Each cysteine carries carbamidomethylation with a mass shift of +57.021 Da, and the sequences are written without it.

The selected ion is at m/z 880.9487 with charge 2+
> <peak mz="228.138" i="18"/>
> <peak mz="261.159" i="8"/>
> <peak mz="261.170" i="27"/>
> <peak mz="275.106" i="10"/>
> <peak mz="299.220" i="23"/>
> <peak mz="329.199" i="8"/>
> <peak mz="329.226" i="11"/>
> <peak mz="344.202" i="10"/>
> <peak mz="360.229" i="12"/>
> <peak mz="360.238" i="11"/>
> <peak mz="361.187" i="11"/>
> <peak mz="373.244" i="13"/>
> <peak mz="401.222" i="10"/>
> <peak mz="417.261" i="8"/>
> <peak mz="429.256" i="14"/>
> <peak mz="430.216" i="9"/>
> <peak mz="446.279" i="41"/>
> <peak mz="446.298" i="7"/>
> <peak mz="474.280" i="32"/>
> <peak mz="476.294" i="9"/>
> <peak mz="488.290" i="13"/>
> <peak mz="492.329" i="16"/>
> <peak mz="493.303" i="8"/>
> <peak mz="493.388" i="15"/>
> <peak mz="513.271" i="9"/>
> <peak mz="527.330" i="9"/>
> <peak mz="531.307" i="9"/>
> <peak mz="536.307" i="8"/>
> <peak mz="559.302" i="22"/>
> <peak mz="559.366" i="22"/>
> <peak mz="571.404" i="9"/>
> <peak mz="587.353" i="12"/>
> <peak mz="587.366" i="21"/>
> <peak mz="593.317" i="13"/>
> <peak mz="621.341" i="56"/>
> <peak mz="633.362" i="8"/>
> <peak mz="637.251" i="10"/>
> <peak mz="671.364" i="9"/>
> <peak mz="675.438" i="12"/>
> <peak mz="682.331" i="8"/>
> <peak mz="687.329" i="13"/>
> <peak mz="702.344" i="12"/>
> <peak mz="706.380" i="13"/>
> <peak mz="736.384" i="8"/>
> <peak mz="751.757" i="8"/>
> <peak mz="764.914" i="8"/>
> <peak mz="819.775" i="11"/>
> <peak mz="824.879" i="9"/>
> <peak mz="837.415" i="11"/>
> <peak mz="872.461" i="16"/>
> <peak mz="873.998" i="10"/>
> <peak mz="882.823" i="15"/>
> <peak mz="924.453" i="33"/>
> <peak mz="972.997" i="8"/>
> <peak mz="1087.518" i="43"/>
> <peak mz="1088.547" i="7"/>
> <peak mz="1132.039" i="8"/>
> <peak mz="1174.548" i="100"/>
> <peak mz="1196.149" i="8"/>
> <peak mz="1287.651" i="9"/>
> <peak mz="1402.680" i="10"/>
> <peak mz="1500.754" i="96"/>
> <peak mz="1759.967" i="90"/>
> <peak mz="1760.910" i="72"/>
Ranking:
1. IFVGGISYSTDEFGLR: 99%
Modifications: none | Formula: C81H121N19O25 | Calculated monoisotopic mass: 1759.8781 Da | Bonds covered: 9 of 15 | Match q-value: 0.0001 | Measured neutral mass: 1759.883 Da
Annotated peaks: 621.34 is y5, 837.42 is y7, 924.45 is y8, 1087.52 is y9, 1174.55 is y10, 1287.65 is y11, 1500.75 is y14, 261.16 is b2, 360.23 is b3, 417.26 is b4, 474.28 is b5, 587.35 is b6, 446.28 is a5, 559.37 is a6, 1760.91 is p, 228.14 is internal GGI, 361.19 is internal FVGG

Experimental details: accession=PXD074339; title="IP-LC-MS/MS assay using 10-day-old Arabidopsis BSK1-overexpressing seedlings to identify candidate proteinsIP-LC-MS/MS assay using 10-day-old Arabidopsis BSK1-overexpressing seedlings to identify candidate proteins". Organism of origin: Arabidopsis thaliana. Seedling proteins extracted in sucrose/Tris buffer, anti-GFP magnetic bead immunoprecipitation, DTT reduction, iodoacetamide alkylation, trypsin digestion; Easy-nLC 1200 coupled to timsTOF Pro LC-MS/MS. Experimental condition: material: seedlings; time: 10 days; extract: anti-GFP immunoprecipitation. The peptides result from digestion with trypsin. Instrument and fragmentation method: timsTOF Pro, CID.